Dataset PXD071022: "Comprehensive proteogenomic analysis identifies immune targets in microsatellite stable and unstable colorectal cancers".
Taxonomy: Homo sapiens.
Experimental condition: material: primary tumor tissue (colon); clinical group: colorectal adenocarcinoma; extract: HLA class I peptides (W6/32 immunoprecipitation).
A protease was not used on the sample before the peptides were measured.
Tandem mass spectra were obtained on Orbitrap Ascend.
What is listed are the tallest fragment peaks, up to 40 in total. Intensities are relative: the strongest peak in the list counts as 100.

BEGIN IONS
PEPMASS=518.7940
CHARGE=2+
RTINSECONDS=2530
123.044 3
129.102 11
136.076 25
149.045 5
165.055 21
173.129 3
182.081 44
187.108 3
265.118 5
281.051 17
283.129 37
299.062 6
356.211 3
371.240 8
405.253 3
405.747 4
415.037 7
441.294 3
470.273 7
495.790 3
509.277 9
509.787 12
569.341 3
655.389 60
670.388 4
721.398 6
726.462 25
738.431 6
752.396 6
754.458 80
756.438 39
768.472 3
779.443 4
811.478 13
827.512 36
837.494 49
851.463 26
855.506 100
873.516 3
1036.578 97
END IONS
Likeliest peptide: GKVRVDVTY [99%]
Mods: none
Monoisotopic mass: 1035.5713 Da
Explained intensity: 77%
Bonds covered: 6 of 8
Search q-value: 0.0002
From protein: Small ribosomal subunit protein eS4, Y isoform 1 (RPS4Y1, P22090)
Residues: 74-82
Species: Homo sapiens
Observed mass: 1035.573 Da
Order not shown by the fragments: G1-K2, V5-D6
Explained peaks: 855.506 (b8); 1036.578 (precursor); 754.458 (b7); 655.389 (b6); 837.494 (b8-H2O); 182.081 (y1); 283.129 (y2); 827.512 (a8); 851.463 (y7); 726.462 (a7); 136.076 (imm Y); 509.787 (precursor-H2O²⁺); 470.273 (int(VRVD)); 752.396 (y6); 265.118 (y2-H2O); 441.294 (b4)